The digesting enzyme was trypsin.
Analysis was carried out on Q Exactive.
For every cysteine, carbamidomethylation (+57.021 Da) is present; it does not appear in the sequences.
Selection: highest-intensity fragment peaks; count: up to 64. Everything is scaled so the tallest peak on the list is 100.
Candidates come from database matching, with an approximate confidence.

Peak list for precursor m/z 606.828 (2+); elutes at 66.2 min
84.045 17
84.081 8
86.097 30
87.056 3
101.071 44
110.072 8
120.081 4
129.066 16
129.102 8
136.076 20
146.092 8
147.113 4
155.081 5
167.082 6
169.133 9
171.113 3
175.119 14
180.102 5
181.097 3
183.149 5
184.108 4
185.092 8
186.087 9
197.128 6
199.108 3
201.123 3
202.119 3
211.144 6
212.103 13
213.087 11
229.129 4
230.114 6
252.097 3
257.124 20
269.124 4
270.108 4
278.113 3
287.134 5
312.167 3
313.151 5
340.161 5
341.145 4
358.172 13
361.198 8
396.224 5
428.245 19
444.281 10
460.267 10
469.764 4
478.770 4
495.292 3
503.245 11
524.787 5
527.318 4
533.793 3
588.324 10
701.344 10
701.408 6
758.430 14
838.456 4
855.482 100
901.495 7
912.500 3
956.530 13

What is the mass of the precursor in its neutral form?
The value is 1211.641 Da, the product of (m/z − 1.00728) and 2.

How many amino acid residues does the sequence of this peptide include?
11 residues long.

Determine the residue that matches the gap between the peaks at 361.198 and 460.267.
The observed gap, 99.069, agrees with the residue mass of valine (V), 99.068.

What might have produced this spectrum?
AGQTPGLQVWR
Certainty: 0.99

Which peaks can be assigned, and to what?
{"84.045": "imm(Q-NH3)", "86.097": "imm(L/I)", "101.071": "a2", "129.066": "b2", "155.081": "internal PG", "171.113": "internal GL", "175.119": "y1", "181.097": "internal TP-H2O", "186.087": "internal GQ", "199.108": "internal TP", "202.119": "internal QT-CO", "212.103": "internal QT-H2O", "229.129": "a3", "230.114": "internal QT", "257.124": "b3", "269.124": "internal GQT-H2O", "287.134": "internal GQT", "340.161": "b4-H2O", "341.145": "b4-NH3", "358.172": "b4", "361.198": "y2", "396.224": "internal PGLQ", "428.245": "y7++", "460.267": "y3", "469.764": "y8-H2O++", "478.770": "y8++", "495.292": "internal PGLQV", "533.793": "y9-H2O++", "588.324": "y4", "701.408": "y5", "758.430": "y6", "838.456": "y7-NH3", "855.482": "y7", "956.530": "y8"}

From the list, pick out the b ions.
b2, b3 and b4.

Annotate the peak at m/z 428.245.
m/z 428.245, ion y7++, the last 7 residues (PGLQVWR), charge 2+.

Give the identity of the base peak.
The signal at m/z 855.482 is annotated y7: the last 7 residues (PGLQVWR), charge 1+.